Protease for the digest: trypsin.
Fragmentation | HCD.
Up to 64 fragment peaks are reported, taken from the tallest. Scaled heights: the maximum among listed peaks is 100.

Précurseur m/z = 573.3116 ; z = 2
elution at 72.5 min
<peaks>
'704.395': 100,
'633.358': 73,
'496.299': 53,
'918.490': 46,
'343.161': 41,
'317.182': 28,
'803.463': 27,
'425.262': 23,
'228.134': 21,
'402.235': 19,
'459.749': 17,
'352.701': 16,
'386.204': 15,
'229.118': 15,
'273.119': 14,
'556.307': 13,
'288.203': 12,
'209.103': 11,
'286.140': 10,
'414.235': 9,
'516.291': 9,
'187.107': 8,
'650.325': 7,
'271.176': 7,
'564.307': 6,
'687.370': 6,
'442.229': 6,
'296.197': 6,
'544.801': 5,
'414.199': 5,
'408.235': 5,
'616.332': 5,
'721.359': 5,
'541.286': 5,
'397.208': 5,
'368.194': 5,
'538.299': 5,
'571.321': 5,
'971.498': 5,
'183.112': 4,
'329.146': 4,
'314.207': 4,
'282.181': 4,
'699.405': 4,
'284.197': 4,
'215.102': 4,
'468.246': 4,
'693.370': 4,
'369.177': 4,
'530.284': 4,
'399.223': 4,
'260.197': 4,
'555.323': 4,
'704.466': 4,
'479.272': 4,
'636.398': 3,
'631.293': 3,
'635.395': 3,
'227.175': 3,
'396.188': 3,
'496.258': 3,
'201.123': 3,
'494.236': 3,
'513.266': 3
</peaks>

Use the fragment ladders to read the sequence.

Converting the precursor at m/z 573.3116 (2+) to neutral mass gives 1144.609 Da.

Stepping through the y ions from the C-terminus, beginning from water plus a proton (19.018):
y2 288.203: +269.185 = maybe L/I + R; order not shown
y3 425.262: +137.059 = H
y4 496.299: +71.037 = A
y5 633.358: +137.059 = H
y6 704.395: +71.037 = A
y7 803.463: +99.068 = V
y8 918.490: +115.027 = D
Final y -> MH+: 227.13 = maybe A + R, or L/I + N, or Q + V; order not shown

b ladder (N-terminus first), start = proton (1.007):
b ion 228.134: +227.127 = maybe A + R, or L/I + N, or Q + V; order not shown
b ion 343.161: +115.027 = D
b ion 442.229: +99.068 = V
b ion 513.266: +71.037 = A
b ion 650.325: +137.059 = H
b ion 721.359: +71.034 = A
b ion 971.498: +250.139 = maybe H + L/I; order not shown
Gap between the last b ion and the whole peptide (MH+, less water): 156.11 = R

From b 971.498, y 288.203 and the neutral mass: 113.08 = L/I

Combined: (227.127 Da)DVAHAHLR. These steps give only the mass of each gap. I and L are not distinguished.

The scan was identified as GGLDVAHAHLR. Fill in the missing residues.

227.127 = GGL (calculated 227.127)
Peptide mass: 1144.610 Da (calculated).

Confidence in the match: firm, 99%
Labelled peaks: y6 = 704.395; y5 = 633.358; y4 = 496.299; y8 = 918.490; b4 = 343.161; y5^2 = 317.182; y7 = 803.463; y3 = 425.262; b3 = 228.134; y7^2 = 402.235; y8^2 = 459.749; y6^2 = 352.701; internal LD = 229.118; y2 = 288.203; internal AH = 209.103; internal GLD = 286.140; a5 = 414.235; y9^2 = 516.291; internal DV-CO = 187.107; b7 = 650.325; y2-NH3 = 271.176; precursor-H2O^2 = 564.307; y6-NH3 = 687.370; b5 = 442.229; y10^2 = 544.801; y3-NH3 = 408.235; y5-NH3 = 616.332; b8 = 721.359; b10 = 971.498; internal DV = 215.102; a8 = 693.370; internal LDVA = 399.223; y4-NH3 = 479.272; internal LD-CO = 201.123; b6 = 513.266